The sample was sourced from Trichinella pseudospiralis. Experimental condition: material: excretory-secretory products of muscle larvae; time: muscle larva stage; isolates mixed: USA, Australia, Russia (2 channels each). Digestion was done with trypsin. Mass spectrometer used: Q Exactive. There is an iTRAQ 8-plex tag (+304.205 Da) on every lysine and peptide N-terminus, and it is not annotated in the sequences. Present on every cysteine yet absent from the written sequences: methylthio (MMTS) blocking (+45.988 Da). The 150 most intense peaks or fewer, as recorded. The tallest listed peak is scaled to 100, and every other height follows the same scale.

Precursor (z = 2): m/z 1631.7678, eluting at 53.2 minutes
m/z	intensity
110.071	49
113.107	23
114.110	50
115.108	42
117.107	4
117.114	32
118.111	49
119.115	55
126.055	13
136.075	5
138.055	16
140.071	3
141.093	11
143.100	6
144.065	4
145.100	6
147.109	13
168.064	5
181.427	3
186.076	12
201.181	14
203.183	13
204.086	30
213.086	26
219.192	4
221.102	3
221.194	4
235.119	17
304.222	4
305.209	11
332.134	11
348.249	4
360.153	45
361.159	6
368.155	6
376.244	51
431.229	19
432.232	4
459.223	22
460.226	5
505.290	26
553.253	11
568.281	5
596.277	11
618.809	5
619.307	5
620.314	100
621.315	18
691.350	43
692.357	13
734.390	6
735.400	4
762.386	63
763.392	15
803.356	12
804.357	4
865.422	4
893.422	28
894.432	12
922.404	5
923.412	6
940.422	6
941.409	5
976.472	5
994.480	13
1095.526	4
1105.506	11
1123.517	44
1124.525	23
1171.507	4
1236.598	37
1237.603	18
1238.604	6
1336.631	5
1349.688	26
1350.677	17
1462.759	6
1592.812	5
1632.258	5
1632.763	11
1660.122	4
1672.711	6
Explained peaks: 803.356 y6+, 940.422 y7+ +H, 376.244 b1+ +A, 505.290 b2+ +E, 620.314 b3+ +D, 691.350 b4+ +A, 762.386 b5+ +A, 893.422 b6+ +M, 994.480 b7+ +T, 1123.517 b8+ +E, 1236.598 b9+ +L, 1349.688 b10+ +L, 1462.759 b11+ +L, 1336.631 b22++, 922.404 y7-H2O+, 976.472 b7-H2O+, 1105.506 b8-H2O+, 348.249 a1+, 734.390 a5+, 1095.526 a8+, 213.086 internal PD, 235.119 internal HP, 360.153 internal PDF, 368.155 internal TEH, 459.223 internal PDFV, 110.071 imm(H), 136.075 imm(Y), 305.209 tag ion, 113.107 reporter, 114.110 reporter, 115.108 reporter, 117.107 reporter, 117.114 reporter, 118.111 reporter, 119.115 reporter, 361.159 internal PDF iso1, 460.226 internal PDFV iso1, 621.315 b3+ iso1, 692.357 b4+ iso1, 735.400 a5+ iso1, 763.392 b5+ iso1, 804.357 y6+ iso1, 894.432 b6+ iso1, 923.412 y7-H2O+ iso1, 1124.525 b8+ iso1, 1237.603 b9+ iso1, 1238.604 b9+ iso2
Proposed peptide: AEDAAMTELLLEGESDITEHPDFVYY
Chance of being right: 99%
Mods: only the fixed ones
Elemental formula: C138[13C]7H216N31[15N]O51S
Explained intensity: 78%
Bonds covered: 14 of 25
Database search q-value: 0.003
Specificity: one end was not made by the enzyme